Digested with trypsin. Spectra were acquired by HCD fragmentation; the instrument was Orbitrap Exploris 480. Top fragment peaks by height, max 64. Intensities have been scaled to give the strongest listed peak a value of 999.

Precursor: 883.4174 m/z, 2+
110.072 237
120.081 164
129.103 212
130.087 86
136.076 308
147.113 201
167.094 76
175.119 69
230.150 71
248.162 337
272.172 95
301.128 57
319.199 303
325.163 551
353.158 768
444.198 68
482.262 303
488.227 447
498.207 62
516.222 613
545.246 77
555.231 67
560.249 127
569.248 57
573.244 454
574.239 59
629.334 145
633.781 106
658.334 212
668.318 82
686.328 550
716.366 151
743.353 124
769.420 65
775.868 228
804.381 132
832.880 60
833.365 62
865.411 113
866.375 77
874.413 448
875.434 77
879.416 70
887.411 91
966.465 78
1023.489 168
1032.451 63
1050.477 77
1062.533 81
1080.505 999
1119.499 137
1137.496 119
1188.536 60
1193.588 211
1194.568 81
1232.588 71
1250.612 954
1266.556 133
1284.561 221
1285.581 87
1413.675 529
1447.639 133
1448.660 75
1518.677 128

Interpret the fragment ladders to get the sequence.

Precursor m/z 883.4174 at 2+ works out to 1764.820 Da neutral mass.

The y series is read from the C-terminus and starts from water plus a proton (19.018):
y1 147.113: +128.095 = K
y2 248.162: +101.049 = T
y3 319.199: +71.037 = A
y4 482.262: +163.063 = Y
y5 629.334: +147.072 = F
y6 716.366: +87.032 = S
y7 879.416: +163.050 = Y
y8 966.465: +87.049 = S
y9 1023.489: +57.024 = G
y10 1080.505: +57.016 = G
y11 1193.588: +113.083 = L/I
y12 1250.612: +57.024 = G
y13 1413.675: +163.063 = Y
Subtract the last y ion from the whole peptide (MH+): 352.15 = an unassigned stretch

From the N-terminus, the b series, with one proton (1.007) as its origin:
b? 353.158: +352.151 = an unassigned stretch
b? 516.222: +163.064 = Y
b? 573.244: +57.022 = G
b? 686.328: +113.084 = L/I
b? 743.353: +57.025 = G
b? 887.411: +144.058 = possibly G + S (order not shown)
b? 1050.477: +163.066 = Y
b? 1137.496: +87.019 = S
b? 1284.561: +147.065 = F
b? 1447.639: +163.078 = Y
b? 1518.677: +71.038 = A
End of the b ladder to MH+ - H2O: 229.14 = possibly K + T (order not shown)

From these steps alone: [gap 352.151]YGLGGSYSFYATK. L is written for L/I.

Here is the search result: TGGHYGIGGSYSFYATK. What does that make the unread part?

352.151: TGGH, 352.150 by calculation
Calculated mass 1764.811 Da; observed 1764.820 Da.

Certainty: 99%
Fragment matches: y1 (147.113) | y2 (248.162) | y3 (319.199) | y4 (482.262) | y5 (629.334) | y6 (716.366) | y7 (879.416) | y8 (966.465) | y9 (1023.489) | y10 (1080.505) | y11 (1193.588) | y12 (1250.612) | y13 (1413.675) | y14++ (775.868) | y15++ (804.381) | y16++ (832.880) | b4 (353.158) | b5 (516.222) | b6 (573.244) | b7 (686.328) | b8 (743.353) | b10 (887.411) | b10++ (444.198) | b11 (1050.477) | b12 (1137.496) | b12++ (569.248) | b13 (1284.561) | b14 (1447.639) | b15 (1518.677) | y1-H2O (129.103) | y1-NH3 (130.087) | y2-H2O (230.150) | y12-H2O (1232.588) | b5-H2O (498.207) | b6-H2O (555.231) | b7-H2O (668.318) | b11-H2O (1032.451) | b12-H2O (1119.499) | b12-H2O++ (560.249) | b13-H2O (1266.556) | b13-H2O++ (633.781) | a4 (325.163) | a5 (488.227) | a6 (545.246) | a7 (658.334) | prec-H2O++ (874.413) | immonium H (110.072) | immonium F (120.081) | immonium Y (136.076)